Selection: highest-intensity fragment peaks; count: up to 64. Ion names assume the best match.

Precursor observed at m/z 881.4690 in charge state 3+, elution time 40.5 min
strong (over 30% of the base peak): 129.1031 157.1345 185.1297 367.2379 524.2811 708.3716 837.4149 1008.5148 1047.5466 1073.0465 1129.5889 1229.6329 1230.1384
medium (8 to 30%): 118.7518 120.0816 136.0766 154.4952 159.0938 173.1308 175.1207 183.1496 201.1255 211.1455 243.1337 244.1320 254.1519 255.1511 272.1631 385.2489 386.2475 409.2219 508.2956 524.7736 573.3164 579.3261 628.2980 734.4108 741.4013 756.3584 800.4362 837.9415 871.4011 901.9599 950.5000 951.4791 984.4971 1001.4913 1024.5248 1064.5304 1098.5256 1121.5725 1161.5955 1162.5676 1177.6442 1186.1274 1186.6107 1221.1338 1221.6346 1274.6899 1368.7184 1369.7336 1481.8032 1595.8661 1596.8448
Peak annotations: 1047.5466: y9; 1230.1384: y21++ isotope; 1129.5889: y19++; 837.4149: y7; 1073.0465: y18++; 157.1345: a2; 1008.5148: y17++; 1229.6329: y21++; 524.2811: y9++; 708.3716: y6; 367.2379: b4-H2O; 185.1297: b2; 1064.5304: y18-NH3++; 272.1631: b3; 385.2489: b4; 1221.6346: y21-NH3++ isotope; 1161.5955: y10; 1595.8661: b14; 950.5000: y8; 579.3261: y5; 901.9599: y15++; 409.2219: y3; 254.1519: b3-H2O; 1368.7184: b12; 1369.7336: b12 isotope; 837.9415: y14++; 173.1308: int(IS-CO); 1221.1338: y21-NH3++; 136.0766: Y immonium; 1186.1274: y20++; 175.1207: y1; 201.1255: int(IS); 508.2956: y4; 183.1496: int(PL-CO); 1481.8032: b13; 951.4791: y16++; 1274.6899: y11; 211.1455: int(PL); 741.4013: b13++; 243.1337: int(IE)
First choice: AISLIENVQREDLNPLEEAVAYR 99%
Formula: C115H188N32O39
Error: +5.3 ppm
Share of listed intensity explained: 77%
Cleavages seen: 18 of 22
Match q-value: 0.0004
Protein match: Chromosome partitioning protein, ParB family (SAMN02745219_00801, A0A1M6D2E4)
Location: 110-132
Measured neutral mass: 2641.385 Da
Peptide ends: one end was not made by the enzyme

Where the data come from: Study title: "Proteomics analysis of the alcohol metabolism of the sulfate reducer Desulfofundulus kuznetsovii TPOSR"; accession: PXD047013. The sample was obtained from Desulfofundulus sp. TPOSR. Sample details: strain: TPOSR (DSM 110707); genome: GCF_011393055.1; material: cells; treatment: methanol (20 mM) as electron donor; time: mid-exponential phase. Cleaved with trypsin. The instrument was Orbitrap Exploris 480, and the fragmentation method was HCD.